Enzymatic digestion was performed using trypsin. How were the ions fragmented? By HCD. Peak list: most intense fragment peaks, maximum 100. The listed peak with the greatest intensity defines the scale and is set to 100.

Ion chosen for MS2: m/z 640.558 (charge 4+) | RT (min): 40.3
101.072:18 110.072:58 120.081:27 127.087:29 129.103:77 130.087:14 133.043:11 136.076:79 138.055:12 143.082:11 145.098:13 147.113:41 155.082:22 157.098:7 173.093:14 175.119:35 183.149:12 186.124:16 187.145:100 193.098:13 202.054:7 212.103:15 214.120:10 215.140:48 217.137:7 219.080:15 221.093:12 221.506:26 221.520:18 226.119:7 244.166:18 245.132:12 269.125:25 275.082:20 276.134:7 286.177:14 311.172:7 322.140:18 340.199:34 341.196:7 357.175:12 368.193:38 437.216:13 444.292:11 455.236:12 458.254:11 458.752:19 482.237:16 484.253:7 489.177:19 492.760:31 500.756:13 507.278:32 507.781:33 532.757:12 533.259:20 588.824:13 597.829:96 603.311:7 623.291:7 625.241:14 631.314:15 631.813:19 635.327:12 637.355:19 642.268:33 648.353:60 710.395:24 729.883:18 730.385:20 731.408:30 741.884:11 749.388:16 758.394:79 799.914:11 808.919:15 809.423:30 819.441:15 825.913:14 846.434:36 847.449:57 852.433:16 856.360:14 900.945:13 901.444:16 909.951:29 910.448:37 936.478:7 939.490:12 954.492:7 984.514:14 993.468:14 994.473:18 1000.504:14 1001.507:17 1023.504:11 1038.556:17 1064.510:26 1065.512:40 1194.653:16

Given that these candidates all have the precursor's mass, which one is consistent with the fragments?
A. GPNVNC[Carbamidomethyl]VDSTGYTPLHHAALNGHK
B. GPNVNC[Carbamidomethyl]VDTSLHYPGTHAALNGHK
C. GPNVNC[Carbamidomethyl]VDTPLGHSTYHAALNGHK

Answer: A
Count the b and y ions that match: 21 for A, 14 for B and 13 for C.

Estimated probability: 99%
What each peak is: 597.83 y11++, 136.08 Y immonium, 758.39 y14++, 129.10 y1-H2O, 648.35 y12++, 110.07 H immonium, 847.45 y8, 147.11 y1, 368.19 b4, 910.45 y17++ M+1, 340.20 a4, 642.27 b6, 492.76 y9++, 909.95 y17++, 127.09 a2, 269.13 b3, 710.40 y7, 155.08 b2, 275.08 int(NC[Carbamidomethyl]), 730.39 y13++ M+1, 489.18 int(NC[Carbamidomethyl]VD), 729.88 y13++, 322.14 int(TGY), 901.44 y17-NH3++, 749.39 y14-H2O++, 186.12 int(NV-CO), 482.24 b5, 852.43 y16++, 1194.65 y11, 212.10 int(PN), 808.92 y15++, 625.24 b6-NH3, 130.09 y1-NH3, 984.51 y9, 856.36 b8, 900.95 y17-H2O++, 193.10 int(GY-CO), 221.09 int(GY), 455.24 y4, 133.04 C(cam) immonium, 799.91 y15-H2O++, 143.08 int(AA), 214.12 int(NV), 484.25 y9-NH3++, 341.20 y3, 311.17 int(PNV)